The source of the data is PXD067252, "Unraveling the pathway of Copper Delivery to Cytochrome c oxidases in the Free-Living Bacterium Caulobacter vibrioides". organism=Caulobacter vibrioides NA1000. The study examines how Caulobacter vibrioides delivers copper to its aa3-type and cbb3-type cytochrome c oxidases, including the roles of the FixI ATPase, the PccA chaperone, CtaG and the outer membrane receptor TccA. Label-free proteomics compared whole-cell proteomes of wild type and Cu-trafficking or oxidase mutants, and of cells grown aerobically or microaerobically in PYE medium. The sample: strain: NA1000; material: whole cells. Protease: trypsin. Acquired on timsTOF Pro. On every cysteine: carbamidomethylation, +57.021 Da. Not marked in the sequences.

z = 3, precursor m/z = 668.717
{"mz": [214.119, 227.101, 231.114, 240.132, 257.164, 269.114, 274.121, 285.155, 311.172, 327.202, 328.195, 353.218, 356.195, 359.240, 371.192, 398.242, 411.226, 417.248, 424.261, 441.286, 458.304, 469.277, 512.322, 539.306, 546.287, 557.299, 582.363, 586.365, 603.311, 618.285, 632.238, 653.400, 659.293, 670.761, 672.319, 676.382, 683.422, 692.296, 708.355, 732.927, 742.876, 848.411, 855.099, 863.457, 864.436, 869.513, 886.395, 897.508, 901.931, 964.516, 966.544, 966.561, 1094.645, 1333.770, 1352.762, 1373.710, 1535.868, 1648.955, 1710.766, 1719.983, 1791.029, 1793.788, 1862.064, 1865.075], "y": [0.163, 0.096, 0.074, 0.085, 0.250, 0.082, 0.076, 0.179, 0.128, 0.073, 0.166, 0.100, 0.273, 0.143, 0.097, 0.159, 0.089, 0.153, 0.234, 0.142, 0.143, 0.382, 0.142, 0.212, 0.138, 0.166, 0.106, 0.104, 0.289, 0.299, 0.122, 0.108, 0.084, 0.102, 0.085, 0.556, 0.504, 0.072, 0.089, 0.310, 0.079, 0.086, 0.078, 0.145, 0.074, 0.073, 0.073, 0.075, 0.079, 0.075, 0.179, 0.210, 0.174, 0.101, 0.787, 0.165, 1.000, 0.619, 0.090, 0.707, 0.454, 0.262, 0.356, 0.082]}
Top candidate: AAAAALALAADKPWPQVALR (confident)
Modified residues: none | Monoisotopic mass: 2003.1316 Da | Share of listed intensity explained: 56% | Backbone bonds with an ion: 14 of 19 | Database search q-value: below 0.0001 | Protein match: HTH tetR-type domain-containing protein (CCNA_00529, A0A0H3C4W5) | Protein positions: 9-28 | Species: Caulobacter vibrioides | Observed mass: 2003.129 Da
Peak assignments: y3 +ALR 359.240; y4 +V 458.304; y5 +Q 586.365; y6 +P 683.422; y7 +W 869.513; y8 +P 966.544; y9 +K 1094.645; y12++ +AAD 676.382; y13++ +L 732.927; y14 +A 1535.868; y15 +L 1648.955; y16 +A 1719.983; y17 +A 1791.029; y18 +A 1862.064; b3 +AAA 214.119; b4 +A 285.155; b5 +A 356.195; b6 +L 469.277; b8 +AL 653.400; y4-NH3 441.286; y9-NH3++ 539.306; a4 257.164; internal AAAL 327.202; internal LAAD 371.192